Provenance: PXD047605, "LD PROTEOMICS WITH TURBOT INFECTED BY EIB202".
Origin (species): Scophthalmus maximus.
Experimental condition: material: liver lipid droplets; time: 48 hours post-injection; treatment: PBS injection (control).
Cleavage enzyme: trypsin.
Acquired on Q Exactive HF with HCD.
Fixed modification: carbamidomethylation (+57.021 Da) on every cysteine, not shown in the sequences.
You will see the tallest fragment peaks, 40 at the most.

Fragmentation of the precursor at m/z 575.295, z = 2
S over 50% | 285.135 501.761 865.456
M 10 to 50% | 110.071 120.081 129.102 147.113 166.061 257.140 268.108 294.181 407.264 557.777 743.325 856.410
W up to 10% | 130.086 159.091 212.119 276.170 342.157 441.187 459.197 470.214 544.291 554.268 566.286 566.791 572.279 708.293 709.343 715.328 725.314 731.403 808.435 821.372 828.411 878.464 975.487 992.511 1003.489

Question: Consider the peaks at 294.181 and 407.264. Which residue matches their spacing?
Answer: A residue mass of 113.084, that of leucine or isoleucine (L/I), matches the observed gap of 113.083.

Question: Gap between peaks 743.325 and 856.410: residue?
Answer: Delta = 113.085; match: leucine or isoleucine (L/I) (residue mass 113.084).

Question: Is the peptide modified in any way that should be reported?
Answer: Modifications to report: none.

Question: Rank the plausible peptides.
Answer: FHGGASWIFK - high, 99%

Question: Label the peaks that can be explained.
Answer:
- 865.456: y8
- 501.761: y9^2
- 285.135: b2
- 294.181: y2
- 129.102: y1-18
- 120.081: imm. F
- 257.140: a2
- 147.113: y1
- 110.071: imm. H
- 856.410: b8
- 743.325: b7
- 407.264: y3
- 808.435: y7
- 130.086: y1-17
- 342.157: b3
- 276.170: y2-18
- 828.411: a8
- 566.791: prec-18^2 13C
- 725.314: b7-18
- 566.286: prec-18^2
- 715.328: a7
- 470.214: b5
- 159.091: imm. W